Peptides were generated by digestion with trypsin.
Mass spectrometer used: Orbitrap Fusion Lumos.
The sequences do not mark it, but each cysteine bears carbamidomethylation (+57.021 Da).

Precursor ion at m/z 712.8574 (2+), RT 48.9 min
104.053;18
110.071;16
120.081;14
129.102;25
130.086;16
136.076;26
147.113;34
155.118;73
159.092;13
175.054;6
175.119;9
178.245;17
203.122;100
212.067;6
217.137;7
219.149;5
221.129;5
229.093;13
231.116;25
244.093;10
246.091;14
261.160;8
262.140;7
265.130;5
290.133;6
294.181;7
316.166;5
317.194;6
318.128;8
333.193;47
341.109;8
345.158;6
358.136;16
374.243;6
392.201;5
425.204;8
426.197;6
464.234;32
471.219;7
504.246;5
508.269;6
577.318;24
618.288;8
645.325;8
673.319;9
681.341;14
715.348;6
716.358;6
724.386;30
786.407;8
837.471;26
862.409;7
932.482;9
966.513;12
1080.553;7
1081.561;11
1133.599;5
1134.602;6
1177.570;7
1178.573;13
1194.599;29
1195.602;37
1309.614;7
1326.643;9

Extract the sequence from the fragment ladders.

Neutral precursor mass: 1423.700 Da, from m/z 712.8574 at charge 2+.

y-ion series, C-terminus onward, starting at 19.018 (water plus a proton):
y1 147.113: +128.095 = K
y2 333.193: +186.080 = W
y3 464.234: +131.041 = M
y4 577.318: +113.084 = L/I
y5 724.386: +147.068 = F
y6 837.471: +113.085 = L/I
y7 966.513: +129.042 = E
y8 1080.553: +114.040 = N
y9 1194.599: +114.046 = N
Step from the final y ion to the whole peptide (MH+): 230.11 = a gap that could be E + T, or M + V

Stepping through the b ions from the N-terminus, beginning from a proton (1.007):
b2 231.116: +230.109 = a gap that could be E + T, or M + V
b3 345.158: +114.042 = N

Result: (230.109 Da)NNELFLMWK, incomplete where a mass is shown. I and L are not distinguished.

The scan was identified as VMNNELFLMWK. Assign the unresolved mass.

Gap 230.109 -> VM (230.109)
Peptide mass: 1423.699 Da (calculated).

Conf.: very high
Peak annotations: {"immonium M": 104.053, "immonium F": 120.081, "y1-H2O": 129.102, "y1-NH3": 130.086, "y1": 147.113, "immonium W": 159.092, "a2": 203.122, "NN internal": 229.093, "b2": 231.116, "NE internal": 244.093, "MN internal": 246.091, "LF internal": 261.160, "MW-CO internal": 290.133, "y2-NH3": 316.166, "MW internal": 318.128, "y2": 333.193, "b3": 345.158, "NNE internal": 358.136, "LFL internal": 374.243, "FLM internal": 392.201, "y3": 464.234, "NNEL internal": 471.219, "NELF internal": 504.246, "y4": 577.318, "y5": 724.386, "y6": 837.471, "y7": 966.513, "y8": 1080.553, "y9-NH3": 1177.570, "y9": 1194.599, "y9 13C": 1195.602}